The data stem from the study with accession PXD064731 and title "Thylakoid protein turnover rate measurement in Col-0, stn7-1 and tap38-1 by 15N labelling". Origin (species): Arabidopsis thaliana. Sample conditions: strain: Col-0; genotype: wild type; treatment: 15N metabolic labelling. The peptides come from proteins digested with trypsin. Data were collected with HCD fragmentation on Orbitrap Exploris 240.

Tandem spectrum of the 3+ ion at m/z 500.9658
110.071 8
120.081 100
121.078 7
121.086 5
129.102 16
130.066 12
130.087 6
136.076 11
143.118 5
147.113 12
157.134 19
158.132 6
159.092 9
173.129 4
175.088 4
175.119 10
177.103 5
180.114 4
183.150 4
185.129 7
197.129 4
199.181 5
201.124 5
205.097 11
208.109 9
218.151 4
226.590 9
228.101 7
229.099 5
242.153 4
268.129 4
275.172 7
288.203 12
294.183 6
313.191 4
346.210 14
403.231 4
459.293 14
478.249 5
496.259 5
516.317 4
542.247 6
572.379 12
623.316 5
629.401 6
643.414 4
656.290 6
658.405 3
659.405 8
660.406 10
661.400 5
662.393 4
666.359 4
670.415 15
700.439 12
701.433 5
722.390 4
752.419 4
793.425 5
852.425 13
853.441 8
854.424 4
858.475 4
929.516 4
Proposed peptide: KLISLDMGALIAGAK
Match probability: 99%
Molecular formula: C67H121N17O19S
Intensity explained: 25%
Bond coverage: 9 of 14
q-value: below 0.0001
Residues the ladder does not order: K1-D6
Peak identities:
mz,ion
129.10,y1-18
670.42,b6
459.29,y5
346.21,y4
147.11,y1
572.38,y6
700.44,y8
275.17,y3
130.09,y1-17
201.12,y2-17
929.52,b9
643.41,y7
313.19,int. IAGA
242.15,int. GAL
858.48,b8
218.15,y2